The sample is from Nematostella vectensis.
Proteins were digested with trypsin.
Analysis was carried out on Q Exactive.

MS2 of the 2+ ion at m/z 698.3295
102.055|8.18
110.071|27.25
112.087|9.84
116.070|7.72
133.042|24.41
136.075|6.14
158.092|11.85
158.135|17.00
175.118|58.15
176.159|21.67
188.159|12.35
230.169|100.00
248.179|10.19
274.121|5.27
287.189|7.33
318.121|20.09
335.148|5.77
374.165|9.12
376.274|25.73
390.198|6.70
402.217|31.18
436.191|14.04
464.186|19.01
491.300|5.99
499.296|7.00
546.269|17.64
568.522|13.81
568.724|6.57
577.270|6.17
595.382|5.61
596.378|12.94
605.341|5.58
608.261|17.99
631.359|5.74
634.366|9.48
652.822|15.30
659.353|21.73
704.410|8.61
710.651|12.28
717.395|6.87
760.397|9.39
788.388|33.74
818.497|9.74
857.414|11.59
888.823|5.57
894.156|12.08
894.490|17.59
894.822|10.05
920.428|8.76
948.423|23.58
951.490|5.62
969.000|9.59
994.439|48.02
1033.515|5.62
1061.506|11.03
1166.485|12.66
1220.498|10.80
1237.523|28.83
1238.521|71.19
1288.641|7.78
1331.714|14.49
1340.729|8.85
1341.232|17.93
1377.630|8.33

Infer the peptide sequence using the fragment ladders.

The precursor at m/z 698.3295 with charge 2+ has a neutral mass of 1394.644 Da.

y ions in order from the C-terminus, measured from water plus a proton (19.018):
y1 175.118: +156.100 = R
y2 335.148: +160.030 = C(+57.02)
y4 608.261: +273.113 = a gap (could be C(+57.02) + L/I, or S + W, in either order)
y(n) 994.439: +386.178 = a stretch that the mass alone does not identify
Whole peptide (MH+) minus the last y ion: 401.21 = a gap (could be D + G, after taking off the terminal +229.16, in either order)

b ladder, starting at 1.007 for a proton, read from the N-terminus:
b1 287.189: +286.182 = G with the terminal +229.16
b2 402.217: +115.028 = D
b4 546.269: +144.052 = a gap (could be G + S, in either order)
b5 659.353: +113.084 = L/I
b6 788.388: +129.035 = E
b7 948.423: +160.035 = C(+57.02)
b8 1061.506: +113.083 = L/I
From the last b ion to the whole peptide (MH+, less water): 316.14 = a gap (could be C(+57.02) + R, in either order)

Putting the steps together: [TMT6plex]-GD{144.052}LEC[Carbamidomethyl]LC[Carbamidomethyl]R. This is not a full sequence. L = Leu or Ile.

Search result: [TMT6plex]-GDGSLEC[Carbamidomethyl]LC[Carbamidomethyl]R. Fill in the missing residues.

144.052 Da is GS, whose residues add up to 144.053.
The whole peptide comes to 1394.649 Da, against 1394.644 measured.

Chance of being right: 99%
Ion assignments: 230.169 (whole tag) | 175.118 (y_1) | 994.439 (y_8) | 788.388 (b_6) | 402.217 (b_2) | 133.042 (C(cam) immonium) | 948.423 (b_7) | 659.353 (b_5) | 318.121 (y_2-NH3) | 608.261 (y_4) | 546.269 (b_4) | 158.092 (y_1-NH3) | 1061.506 (b_8) | 112.087 (R-NH3 immonium) | 760.397 (a_6) | 920.428 (a_7) | 102.055 (E immonium) | 287.189 (b_1) | 335.148 (y_2) | 631.359 (a_5) | 1033.515 (a_8)